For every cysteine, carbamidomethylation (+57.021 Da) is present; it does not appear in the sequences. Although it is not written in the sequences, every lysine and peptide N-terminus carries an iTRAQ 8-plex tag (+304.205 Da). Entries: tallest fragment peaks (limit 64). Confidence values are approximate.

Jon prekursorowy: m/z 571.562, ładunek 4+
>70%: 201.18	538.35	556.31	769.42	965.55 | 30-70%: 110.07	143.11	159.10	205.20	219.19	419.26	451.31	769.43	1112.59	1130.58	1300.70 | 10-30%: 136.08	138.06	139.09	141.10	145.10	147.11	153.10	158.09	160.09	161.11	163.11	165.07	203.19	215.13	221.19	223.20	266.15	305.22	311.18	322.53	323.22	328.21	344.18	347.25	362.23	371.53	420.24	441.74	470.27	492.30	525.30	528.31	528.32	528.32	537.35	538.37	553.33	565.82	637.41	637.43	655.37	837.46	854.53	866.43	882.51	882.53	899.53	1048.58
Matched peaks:
immonium H 110.07
b1 362.23
b2 419.26
y1 451.31
a3 528.32
y2 538.35
b3 556.31
y3 637.41
b4 655.37
b5 769.42
b6 882.51
b7-H2O 965.55
b8-H2O 1112.59
b8 1130.58
b10 1300.70
Putative IDs:
- GGHVNLTM[Oxidation]LGAM[Oxidation]QVSK	99%
Modified residues: oxidation on M8 and oxidation on M12; Molecular formula: C83[13C]14H167N27[15N]2O29S2; Cleavages seen: 11 of 15; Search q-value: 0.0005; Source protein: Succinyl-CoA:3-ketoacid-coenzyme A transferase (OXCT1, A0ABI7Z1F6); Location: 391-406; Stretches of unproven order: T7-M8, L9-G10, A11-Q13

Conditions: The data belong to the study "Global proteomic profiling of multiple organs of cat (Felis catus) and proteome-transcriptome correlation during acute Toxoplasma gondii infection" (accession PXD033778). Sample organism: Felis catus. The proteins underwent trypsin digestion. Analysis was carried out on TripleTOF 5600.